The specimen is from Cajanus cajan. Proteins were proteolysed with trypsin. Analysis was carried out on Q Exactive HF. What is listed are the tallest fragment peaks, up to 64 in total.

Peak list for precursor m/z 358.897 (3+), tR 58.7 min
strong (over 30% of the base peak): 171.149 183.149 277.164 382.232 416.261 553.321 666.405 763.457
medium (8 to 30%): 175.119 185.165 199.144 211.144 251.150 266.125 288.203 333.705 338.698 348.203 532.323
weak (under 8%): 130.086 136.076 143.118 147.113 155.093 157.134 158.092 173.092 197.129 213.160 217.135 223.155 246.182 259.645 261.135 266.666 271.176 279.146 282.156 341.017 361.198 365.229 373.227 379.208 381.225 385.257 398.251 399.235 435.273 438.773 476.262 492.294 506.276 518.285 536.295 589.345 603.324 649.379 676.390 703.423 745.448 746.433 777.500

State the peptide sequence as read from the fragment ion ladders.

For the precursor at m/z 358.897 in charge state 3+, the neutral mass is 1073.669 Da.

y ions, from the C-terminus, starting at water plus a proton (19.018):
y1 175.119: +156.101 = R
y2 288.203: +113.084 = L/I
y3 416.261: +128.058 = Q
y4 553.321: +137.060 = H
y5 666.405: +113.084 = L/I
y6 763.457: +97.052 = P
Subtract the last y ion from the whole peptide (MH+): 311.22 = a gap (residues unknown)

The steps fix [311.22 Da]PLHQLR, where a mass stands for residues that they leave open. Leu and Ile weigh the same, so both are written L.

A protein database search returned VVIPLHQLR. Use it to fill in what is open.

Gap 311.22 -> VVI (311.221)
Peptide mass: 1073.671 Da (calculated).

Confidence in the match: 99%
Ions assigned: y1-NH3 = 158.092, a2 = 171.149, y1 = 175.119, internal IP-CO = 183.149, internal VI-CO = 185.165, b2 = 199.144, internal IP = 211.144, internal VI = 213.160, internal LH-CO = 223.155, internal LH = 251.150, internal HQ = 266.125, y2-NH3 = 271.176, y4^2 = 277.164, y2 = 288.203, y5^2 = 333.705, internal PLH = 348.203, internal LHQ = 379.208, y6^2 = 382.232, y3-H2O = 398.251, y3-NH3 = 399.235, y3 = 416.261, y7^2 = 438.773, internal PLHQ = 476.262, internal LHQL = 492.294, y4-NH3 = 536.295, y4 = 553.321, internal PLHQL = 589.345, y5-NH3 = 649.379, y5 = 666.405, y6-NH3 = 746.433, y6 = 763.457